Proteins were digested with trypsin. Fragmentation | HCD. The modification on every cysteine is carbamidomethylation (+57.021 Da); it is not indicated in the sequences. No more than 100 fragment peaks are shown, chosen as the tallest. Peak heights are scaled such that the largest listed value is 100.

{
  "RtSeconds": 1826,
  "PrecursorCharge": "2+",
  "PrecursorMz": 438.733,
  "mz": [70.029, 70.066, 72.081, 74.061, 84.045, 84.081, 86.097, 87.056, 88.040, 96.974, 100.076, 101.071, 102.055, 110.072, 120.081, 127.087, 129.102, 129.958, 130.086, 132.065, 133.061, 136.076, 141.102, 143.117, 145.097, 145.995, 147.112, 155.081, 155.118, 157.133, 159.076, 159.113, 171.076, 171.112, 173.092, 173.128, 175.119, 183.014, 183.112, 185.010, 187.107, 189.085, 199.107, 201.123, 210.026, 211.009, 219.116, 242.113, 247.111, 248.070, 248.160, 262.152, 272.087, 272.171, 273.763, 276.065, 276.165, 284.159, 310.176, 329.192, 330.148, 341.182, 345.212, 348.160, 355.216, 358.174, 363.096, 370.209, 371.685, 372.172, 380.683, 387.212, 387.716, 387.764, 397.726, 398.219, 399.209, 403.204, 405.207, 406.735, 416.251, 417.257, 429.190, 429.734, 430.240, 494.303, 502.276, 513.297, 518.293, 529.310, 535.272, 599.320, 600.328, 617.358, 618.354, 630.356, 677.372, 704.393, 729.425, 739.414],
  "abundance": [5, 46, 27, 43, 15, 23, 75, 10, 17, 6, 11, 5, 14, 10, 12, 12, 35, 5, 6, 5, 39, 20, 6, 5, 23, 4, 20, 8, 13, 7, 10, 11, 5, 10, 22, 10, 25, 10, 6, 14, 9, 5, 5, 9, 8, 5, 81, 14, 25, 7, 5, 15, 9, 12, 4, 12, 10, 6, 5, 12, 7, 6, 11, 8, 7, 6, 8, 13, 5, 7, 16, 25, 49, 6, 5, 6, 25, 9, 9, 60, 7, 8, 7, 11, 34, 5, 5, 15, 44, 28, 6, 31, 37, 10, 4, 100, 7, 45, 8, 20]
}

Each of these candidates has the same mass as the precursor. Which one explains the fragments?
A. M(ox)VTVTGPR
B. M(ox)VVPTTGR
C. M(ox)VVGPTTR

Option A: M(ox)VTVTGPR. Matches among the b and y ions: 9 for A, 4 for B and 6 for C.

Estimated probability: 99%
Labelled peaks:
70.066: imm. P
72.081: imm. V
74.061: imm. T
175.119: y1
183.112: b2-CH4SO
219.116: a2
247.111: b2
272.171: y2
284.159: b3-CH4SO
329.192: y3
330.148: b3-H2O
348.160: b3
406.735: prec-CH4SO^2
430.240: y4
529.310: y5
630.356: y6
729.425: y7